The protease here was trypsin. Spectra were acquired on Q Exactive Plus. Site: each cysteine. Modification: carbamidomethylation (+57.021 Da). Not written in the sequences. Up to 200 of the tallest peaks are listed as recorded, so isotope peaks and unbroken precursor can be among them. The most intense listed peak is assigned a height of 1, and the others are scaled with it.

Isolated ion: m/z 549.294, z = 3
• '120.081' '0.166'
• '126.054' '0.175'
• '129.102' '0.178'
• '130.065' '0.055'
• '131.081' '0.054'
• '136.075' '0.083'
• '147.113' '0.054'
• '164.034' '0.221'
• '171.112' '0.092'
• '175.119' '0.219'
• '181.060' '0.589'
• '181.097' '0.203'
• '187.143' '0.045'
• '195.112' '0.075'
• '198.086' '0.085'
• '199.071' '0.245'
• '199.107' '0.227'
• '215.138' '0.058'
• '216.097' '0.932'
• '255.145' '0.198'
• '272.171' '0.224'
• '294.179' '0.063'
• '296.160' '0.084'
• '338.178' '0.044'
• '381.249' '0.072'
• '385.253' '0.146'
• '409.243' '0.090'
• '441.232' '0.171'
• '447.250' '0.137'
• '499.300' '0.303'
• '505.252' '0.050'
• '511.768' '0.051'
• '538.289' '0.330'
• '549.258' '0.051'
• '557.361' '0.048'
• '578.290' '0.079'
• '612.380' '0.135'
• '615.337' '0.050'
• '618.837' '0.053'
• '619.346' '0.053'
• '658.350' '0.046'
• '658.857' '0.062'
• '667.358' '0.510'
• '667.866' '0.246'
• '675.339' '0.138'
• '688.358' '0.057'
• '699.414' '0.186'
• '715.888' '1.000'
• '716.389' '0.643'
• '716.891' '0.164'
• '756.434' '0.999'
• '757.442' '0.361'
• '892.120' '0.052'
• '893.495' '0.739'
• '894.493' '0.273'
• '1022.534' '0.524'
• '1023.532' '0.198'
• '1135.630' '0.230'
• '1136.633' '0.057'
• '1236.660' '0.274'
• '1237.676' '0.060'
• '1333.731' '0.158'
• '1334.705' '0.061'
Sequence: SQPPTIEHGSINLPR (prob. 0.99)
Chemical formula: C71H116N22O23 | Calculated mass: 1644.8584 Da | Matched intensity: 83% | Neutral mass: 1644.860 Da | Order taken from the database: S1-Q2
Annotation:
175.119	y1 +R
272.171	y2 +P
385.253	y3 +L
499.300	y4 +N
612.380	y5 +I
699.414	y6 +S
756.434	y7 +G
893.495	y8 +H
447.250	y8++
1022.534	y9 +E
511.768	y9++
1135.630	y10 +I
1236.660	y11 +T
618.837	y11++
1333.731	y12 +P
667.358	y12++
715.888	y13++ +P
216.097	b2 +SQ
255.145	y2-NH3
658.350	y12-H2O++
658.857	y12-NH3++
198.086	b2-H2O
199.071	b2-NH3
171.112	PT-CO internal
181.097	PT-H2O internal
187.143	TI-CO internal
195.112	PP internal
199.107	PT internal
215.138	TI internal
296.160	PPT internal
409.243	PPTI internal
441.232	PTIE internal
538.289	PPTIE internal
578.290	PTIEH internal
675.339	PPTIEH internal
667.866	y12++ iso1
716.389	y13++ iso1
716.891	y13++ iso2
757.442	y7 iso1
894.493	y8 iso1
1023.532	y9 iso1
1136.633	y10 iso1